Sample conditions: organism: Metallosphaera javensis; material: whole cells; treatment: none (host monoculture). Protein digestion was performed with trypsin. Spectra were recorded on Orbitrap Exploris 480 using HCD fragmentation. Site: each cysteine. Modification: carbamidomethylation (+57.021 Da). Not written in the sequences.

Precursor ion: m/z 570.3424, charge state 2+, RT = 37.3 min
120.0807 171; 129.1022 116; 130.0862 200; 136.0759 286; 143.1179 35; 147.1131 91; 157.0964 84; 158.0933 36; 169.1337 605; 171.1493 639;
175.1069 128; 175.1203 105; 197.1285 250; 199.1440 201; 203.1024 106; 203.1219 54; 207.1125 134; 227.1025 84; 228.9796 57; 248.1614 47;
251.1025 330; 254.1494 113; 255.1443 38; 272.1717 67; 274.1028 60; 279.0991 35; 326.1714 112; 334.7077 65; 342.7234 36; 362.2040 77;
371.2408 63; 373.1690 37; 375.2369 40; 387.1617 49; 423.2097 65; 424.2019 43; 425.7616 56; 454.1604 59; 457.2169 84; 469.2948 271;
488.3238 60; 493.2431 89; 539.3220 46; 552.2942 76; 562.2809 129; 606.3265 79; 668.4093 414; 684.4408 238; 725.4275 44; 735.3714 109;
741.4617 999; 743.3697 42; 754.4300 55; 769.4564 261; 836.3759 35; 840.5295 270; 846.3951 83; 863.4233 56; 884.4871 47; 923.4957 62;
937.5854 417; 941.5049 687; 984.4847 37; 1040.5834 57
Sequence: TTPVGPVIVTR (firm)
Error: -0.7 ppm; Share of listed intensity explained: 30%
Fragment ions: 741.4617: y7, 937.5854: y9, 469.2948: y9(2+), 840.5295: y8, 684.4408: y6, 175.1069: a2, 254.1494: internal PVG, 203.1024: b2, 175.1203: y1, 488.3238: y4, 375.2369: y3, 342.7234: y6(2+), 158.0933: y1-NH3
Further peaks fit a co-eluting peptide: DYQELMNTK [z=2] - 147.1131: y1, 248.1614: y2, 279.0991: b2, 362.2040: y3, 493.2431: y4, 606.3265: y5, 735.3714: y6